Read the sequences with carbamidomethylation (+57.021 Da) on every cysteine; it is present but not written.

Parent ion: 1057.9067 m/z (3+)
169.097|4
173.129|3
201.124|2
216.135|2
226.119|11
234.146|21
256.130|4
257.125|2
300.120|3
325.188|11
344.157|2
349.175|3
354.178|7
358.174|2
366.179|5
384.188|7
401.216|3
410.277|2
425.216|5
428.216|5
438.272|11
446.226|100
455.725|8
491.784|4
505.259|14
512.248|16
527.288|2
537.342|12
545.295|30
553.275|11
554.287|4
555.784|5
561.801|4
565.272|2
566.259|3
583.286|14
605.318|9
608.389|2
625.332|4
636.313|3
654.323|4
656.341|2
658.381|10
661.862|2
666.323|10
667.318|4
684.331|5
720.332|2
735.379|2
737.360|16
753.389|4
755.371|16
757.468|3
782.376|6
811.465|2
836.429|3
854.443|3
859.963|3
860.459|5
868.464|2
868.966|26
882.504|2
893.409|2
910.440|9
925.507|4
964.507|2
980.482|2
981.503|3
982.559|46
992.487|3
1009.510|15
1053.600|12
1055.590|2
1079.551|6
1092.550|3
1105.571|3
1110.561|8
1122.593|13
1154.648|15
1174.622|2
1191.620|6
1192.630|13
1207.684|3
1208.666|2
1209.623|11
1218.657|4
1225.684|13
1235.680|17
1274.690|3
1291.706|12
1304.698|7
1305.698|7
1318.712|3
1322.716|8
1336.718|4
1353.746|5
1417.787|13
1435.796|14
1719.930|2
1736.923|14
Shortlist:
1. TVPQQAQTQQVLIPASQQATAPQVIVPDSK (confidence 0.99)
Chemical formula: C138H231N39O46
Monoisotopic mass: 3170.6935 Da
Share of listed intensity explained: 68%
Bond coverage: 18 of 29
Protein's organism: Homo sapiens
Neutral mass: 3170.698 Da
Order not shown by the fragments: T1-V2, P3-A6, P14-Q17, P22-V24, S29-K30
Peaks accounted for: y4 446.226 | y9 982.559 | y5 545.295 | y17++ 868.966 | y2 234.146 | int PASQQ 512.248 | y11 1154.648 | y17 1736.923 | int PASQQA 583.286 | b13 1435.796 | y12 1225.684 | b13-H2O 1417.787 | int PQVIV 537.342 | y10 1053.600 | int PQVI 438.272 | int VPQ 325.188 | int PQ 226.119 | int PQQAQ 553.275 | b11 1209.623 | y6 658.381 | b12 1322.716 | b10 1110.561 | b12-H2O isotope 1305.698 | b12-H2O 1304.698 | int PQQ 354.178 | int PASQ 384.188 | b11-H2O 1191.620 | y17-NH3++ 860.459 | y13 1353.746 | y4-H2O 428.216 | int PQQA 425.216 | int PQQAQT 654.323 | b7 753.389 | y13-NH3 1336.718 | y18++ 925.507 | b6 625.332 | y9++ 491.784 | int PAS 256.130 | int PA 169.097 | y3 349.175 | y17-H2O++ 859.963 | a2 173.129 | b10-H2O 1092.550 | b8 854.443 | b8-H2O 836.429 | int PDS 300.120 | y12-H2O 1207.684 | b7-H2O 735.379 | int QQ 257.125 | b2 201.124 | y5-H2O 527.288 | int QTQ 358.174 | y2-H2O 216.135 | y12-NH3 1208.666 | int SQQ 344.157

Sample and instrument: The sample material stems from Homo sapiens. The data were collected using HCD fragmentation.